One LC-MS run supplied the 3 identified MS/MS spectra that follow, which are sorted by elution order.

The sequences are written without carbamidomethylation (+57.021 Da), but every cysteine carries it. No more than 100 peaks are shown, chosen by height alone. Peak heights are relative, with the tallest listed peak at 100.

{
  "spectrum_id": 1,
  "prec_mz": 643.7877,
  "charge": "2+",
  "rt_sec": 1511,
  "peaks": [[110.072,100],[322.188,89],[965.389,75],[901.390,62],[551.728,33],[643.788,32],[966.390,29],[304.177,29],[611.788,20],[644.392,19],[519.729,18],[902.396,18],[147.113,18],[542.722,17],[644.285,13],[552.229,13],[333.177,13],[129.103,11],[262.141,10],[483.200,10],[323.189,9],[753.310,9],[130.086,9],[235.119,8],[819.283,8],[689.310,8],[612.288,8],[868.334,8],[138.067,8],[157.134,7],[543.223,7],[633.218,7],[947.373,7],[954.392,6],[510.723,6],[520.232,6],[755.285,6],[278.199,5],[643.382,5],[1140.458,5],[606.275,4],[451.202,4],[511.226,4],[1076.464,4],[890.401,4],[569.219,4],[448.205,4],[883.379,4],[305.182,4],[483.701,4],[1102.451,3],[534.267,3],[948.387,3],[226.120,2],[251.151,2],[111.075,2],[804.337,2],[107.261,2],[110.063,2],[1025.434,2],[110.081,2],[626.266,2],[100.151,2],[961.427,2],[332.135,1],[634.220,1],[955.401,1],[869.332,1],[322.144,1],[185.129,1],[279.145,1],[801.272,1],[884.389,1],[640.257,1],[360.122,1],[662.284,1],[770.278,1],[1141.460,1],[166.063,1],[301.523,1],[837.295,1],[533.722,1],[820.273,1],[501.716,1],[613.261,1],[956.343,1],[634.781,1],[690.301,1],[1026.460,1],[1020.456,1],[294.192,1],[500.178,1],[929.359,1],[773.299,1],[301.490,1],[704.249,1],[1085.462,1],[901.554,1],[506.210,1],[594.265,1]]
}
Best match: ALHPDM(ox)GTDADK - 99%
Residues the ladder does not order: A1-L2, G7-T8
Explained peaks:
immonium H	110.072
immonium H+i	111.075
y1-18	129.103
y1-17	130.086
y1	147.113
a2	157.134
b2	185.129
int(HP)	235.119
int(LH)	251.151
y2	262.141
a3	294.192
b3-18	304.177
b3-18+i	305.182
b3	322.188
b3+i	323.189
y3	333.177
int(PDM(ox))	360.122
y4	448.205
y9-64(2+)	451.202
y9(2+)	483.200
y9(2+)+i	483.701
y10-64(2+)	519.729
y10-64(2+)+i	520.232
b5	534.267
y10-18(2+)	542.722
y10-18(2+)+i	543.223
y10(2+)	551.728
y10(2+)+i	552.229
y6	606.275
precursor-64(2+)	611.788
precursor-64(2+)+i	612.288
int(PDM(ox)GTD)	633.218
int(PDM(ox)GTD)+i	634.220
precursor-18(2+)	634.781
precursor(2+)	643.788
precursor(2+)+i	644.285
y7-64	689.310
y7	753.310
y8-64	804.337
y8	868.334
y8+i	869.332
b9-64	890.401
y9-64	901.390
y9-64+i	902.396
y9-18	947.373
b9	954.392
b9+i	955.401
y9	965.389
y9+i	966.390
b10	1025.434
b11-64	1076.464
y10	1102.451
b11	1140.458
b11+i	1141.460

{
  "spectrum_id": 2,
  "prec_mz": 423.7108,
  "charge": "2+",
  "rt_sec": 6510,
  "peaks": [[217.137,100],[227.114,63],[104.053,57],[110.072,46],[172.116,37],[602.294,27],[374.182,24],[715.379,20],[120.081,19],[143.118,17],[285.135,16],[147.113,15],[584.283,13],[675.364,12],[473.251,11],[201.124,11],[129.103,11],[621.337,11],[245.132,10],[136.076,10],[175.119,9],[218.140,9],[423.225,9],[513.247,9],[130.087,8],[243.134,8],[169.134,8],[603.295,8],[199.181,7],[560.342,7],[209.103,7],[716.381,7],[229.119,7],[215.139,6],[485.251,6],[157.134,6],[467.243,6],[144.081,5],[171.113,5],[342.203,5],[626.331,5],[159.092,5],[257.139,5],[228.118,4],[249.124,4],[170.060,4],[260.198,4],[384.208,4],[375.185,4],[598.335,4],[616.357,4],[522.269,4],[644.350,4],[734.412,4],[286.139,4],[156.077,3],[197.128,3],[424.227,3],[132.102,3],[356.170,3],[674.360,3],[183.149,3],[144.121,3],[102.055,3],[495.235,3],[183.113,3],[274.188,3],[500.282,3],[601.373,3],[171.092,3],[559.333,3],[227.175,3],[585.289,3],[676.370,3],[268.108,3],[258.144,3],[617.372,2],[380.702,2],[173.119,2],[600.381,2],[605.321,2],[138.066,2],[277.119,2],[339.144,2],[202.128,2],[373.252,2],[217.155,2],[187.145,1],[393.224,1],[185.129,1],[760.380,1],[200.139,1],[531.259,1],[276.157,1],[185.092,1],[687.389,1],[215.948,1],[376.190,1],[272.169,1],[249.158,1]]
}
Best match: MLENSPR - 90%
Residues the ladder does not order: N4-S5
Explained peaks:
immonium E	102.055
immonium M	104.053
y1	175.119
a2	217.137
a2+i	218.140
b2	245.132
y2	272.169
b3-18	356.170
b3	374.182
b3+i	375.185
b3+2i	376.190
y4	473.251
y5-18	584.283
y5-18+i	585.289
y5	602.294
y5+i	603.295
y6	715.379
y6+i	716.381

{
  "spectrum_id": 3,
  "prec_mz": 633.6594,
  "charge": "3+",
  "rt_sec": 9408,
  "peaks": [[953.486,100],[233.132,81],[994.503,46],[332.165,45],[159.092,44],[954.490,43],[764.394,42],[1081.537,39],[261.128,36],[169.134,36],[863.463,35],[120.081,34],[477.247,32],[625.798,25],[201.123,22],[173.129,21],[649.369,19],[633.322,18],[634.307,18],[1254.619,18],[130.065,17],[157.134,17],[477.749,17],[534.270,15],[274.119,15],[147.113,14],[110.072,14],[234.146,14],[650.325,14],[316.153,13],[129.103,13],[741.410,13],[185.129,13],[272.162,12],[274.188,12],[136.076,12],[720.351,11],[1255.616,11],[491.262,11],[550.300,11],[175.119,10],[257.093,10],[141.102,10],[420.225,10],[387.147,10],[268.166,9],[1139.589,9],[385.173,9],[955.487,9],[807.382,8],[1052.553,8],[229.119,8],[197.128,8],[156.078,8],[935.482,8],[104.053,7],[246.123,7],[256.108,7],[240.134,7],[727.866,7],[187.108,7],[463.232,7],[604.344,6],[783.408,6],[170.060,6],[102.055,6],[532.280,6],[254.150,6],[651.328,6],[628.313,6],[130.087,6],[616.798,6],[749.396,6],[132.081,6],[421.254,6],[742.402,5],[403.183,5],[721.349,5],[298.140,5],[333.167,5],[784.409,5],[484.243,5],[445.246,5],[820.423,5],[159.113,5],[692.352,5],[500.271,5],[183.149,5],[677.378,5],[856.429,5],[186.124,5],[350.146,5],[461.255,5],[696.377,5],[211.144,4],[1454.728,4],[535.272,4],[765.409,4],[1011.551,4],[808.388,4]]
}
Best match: M(ox)IALSIDSVPDHLAWSK - 99%
Residues the ladder does not order: M1-I2
Explained peaks:
immonium M	104.053
immonium H	110.072
y1-18	129.103
y1-17	130.087
y1	147.113
immonium W	159.092
b2-64	197.128
a2	233.132
y2	234.146
int(ALS-18)	254.150
b2	261.128
b3-64	268.166
int(ALS)	272.162
int(SID-18)	298.140
int(SID)	316.153
b3	332.165
b3+i	333.167
int(PDH)	350.146
int(SIDS)	403.183
y3	420.225
b4	445.246
int(PDHL)	463.232
y8(2+)	477.247
y8(2+)+i	477.749
y4	491.262
b5	532.280
int(PDHLA)	534.270
int(PDHLA)+i	535.272
y5	604.344
int(PDHLAW)	720.351
int(PDHLAW)+i	721.349
y13(2+)	727.866
y6	741.410
y7	856.429
y8-18	935.482
y8	953.486
y8+i	954.490
y8+2i	955.487
y9	1052.553
y10	1139.589
y11	1254.619
y11+i	1255.616
y13	1454.728

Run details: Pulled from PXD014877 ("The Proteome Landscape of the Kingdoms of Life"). Conditions of this sample: organism: Gallus gallus; fraction: high-pH fraction 7. The proteins were cleaved with trypsin. Data were collected with HCD fragmentation on Q Exactive.